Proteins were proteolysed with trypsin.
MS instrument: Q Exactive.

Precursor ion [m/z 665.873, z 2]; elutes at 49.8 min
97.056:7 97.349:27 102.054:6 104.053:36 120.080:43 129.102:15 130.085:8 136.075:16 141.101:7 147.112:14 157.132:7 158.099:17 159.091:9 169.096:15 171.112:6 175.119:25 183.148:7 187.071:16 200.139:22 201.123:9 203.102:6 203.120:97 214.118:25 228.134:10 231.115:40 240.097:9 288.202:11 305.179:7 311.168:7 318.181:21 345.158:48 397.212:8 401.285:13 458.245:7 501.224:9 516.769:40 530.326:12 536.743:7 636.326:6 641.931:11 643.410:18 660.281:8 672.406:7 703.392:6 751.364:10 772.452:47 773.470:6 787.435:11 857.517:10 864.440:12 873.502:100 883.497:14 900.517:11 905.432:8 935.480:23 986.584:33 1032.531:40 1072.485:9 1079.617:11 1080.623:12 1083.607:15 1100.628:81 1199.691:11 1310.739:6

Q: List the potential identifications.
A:
1. MVNLTELELIR [0.99]

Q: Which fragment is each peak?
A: 102.05 (Imm-E), 104.05 (Imm-M), 175.12 (y1), 200.14 (internal-NL-CO), 203.12 (a2), 214.12 (internal-VN), 228.13 (internal-NL), 231.12 (b2), 288.20 (y2), 345.16 (b3), 401.29 (y3), 458.25 (b4), 530.33 (y4), 643.41 (y5), 772.45 (y6), 873.50 (y7), 986.58 (y8), 1083.61 (y9-NH3), 1100.63 (y9), 1199.69 (y10)
Apparently also in the isolation window: EGIPALDNFLDK, 2+, precursor 666.35. Ions: 147.11 (y1), 187.07 (b2), 751.36 (y6), 864.44 (y7), 935.48 (y8), 1032.53 (y9)